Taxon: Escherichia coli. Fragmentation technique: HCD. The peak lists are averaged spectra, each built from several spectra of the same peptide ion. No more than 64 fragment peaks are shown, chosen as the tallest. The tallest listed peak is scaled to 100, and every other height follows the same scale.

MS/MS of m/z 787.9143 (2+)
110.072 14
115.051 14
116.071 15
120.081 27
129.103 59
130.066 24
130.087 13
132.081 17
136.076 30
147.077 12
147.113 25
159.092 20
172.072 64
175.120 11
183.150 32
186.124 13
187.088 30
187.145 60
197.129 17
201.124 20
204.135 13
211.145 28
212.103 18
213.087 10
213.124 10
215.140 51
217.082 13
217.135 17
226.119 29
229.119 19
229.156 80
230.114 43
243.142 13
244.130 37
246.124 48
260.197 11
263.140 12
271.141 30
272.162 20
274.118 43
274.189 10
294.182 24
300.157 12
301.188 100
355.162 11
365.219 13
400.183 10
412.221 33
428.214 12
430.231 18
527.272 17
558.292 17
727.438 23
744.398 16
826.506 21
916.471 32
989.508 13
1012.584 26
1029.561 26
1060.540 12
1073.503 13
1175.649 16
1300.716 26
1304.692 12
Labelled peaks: 147.11: y1 +K, 204.14: y2 +G, 301.19: y3 +P, 430.23: y4 +Q[Deamidated], 727.44: y7 +ALI, 826.51: y8 +V, 1012.58: y9 +W, 1175.65: y10 +Y, 1304.69: y11 +E, 172.07: b2 +GN, 271.14: b3 +V, 400.18: b4 +E, 129.10: y1-H2O, 130.09: y1-NH3, 186.12: y2-H2O, 412.22: y4-H2O, 136.08: imm. Y, 159.09: imm. W
Proposed peptide: GNVEYWVALIQ[Deamidated]PGK
Assignment confidence: high
Competing matches: none found
Formula: C74H111N17O21
Calculated monoisotopic mass: 1573.8140 Da
Matched intensity: 34%
Protein: Large ribosomal subunit protein uL16 (rplP, P0ADY7)
Position in protein: 87-100